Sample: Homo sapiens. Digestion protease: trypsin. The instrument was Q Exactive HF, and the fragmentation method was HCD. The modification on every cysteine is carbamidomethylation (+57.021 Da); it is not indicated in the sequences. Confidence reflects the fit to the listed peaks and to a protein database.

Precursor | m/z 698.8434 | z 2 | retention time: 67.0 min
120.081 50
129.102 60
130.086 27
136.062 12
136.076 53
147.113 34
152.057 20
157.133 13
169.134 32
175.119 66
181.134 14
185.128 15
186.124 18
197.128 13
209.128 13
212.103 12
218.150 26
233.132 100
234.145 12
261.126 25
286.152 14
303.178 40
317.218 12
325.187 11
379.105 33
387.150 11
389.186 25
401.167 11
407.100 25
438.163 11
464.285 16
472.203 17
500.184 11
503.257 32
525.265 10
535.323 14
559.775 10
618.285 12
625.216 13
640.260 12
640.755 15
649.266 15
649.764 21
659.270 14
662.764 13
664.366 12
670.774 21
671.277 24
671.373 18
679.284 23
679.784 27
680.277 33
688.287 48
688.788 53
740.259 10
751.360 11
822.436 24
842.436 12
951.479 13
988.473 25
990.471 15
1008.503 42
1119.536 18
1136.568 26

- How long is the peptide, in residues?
  Residue count: 13.

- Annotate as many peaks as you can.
  120.081 is imm(F); 129.102 is y1-18; 130.086 is y1-17; 147.113 is y1; 197.128 is b2-64; 218.150 is y2; 233.132 is a2; 261.126 is b2; 317.218 is y3; 325.187 is b3-64; 389.186 is b3; 464.285 is y4; 535.323 is y5; 559.775 is y11-18^2+; 664.366 is y6; 822.436 is y8; 951.479 is y9; 1008.503 is y10; 1119.536 is y11-17; 1136.568 is y11

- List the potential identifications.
  M(+15.99)LQGESAEAFVAK
Conf.: high

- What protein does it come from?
  U3 small nucleolar RNA-associated protein 6 homolog (UTP6, Q9NYH9), residues 576 to 588.

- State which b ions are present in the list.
  b2 and b3.

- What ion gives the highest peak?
  The ion a2 accounts for m/z 233.132: the first 2 residues (ML), charge 1+, minus CO.

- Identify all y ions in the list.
  y1, y2, y3, y4, y5, y6, y8, y9, y10 and y11.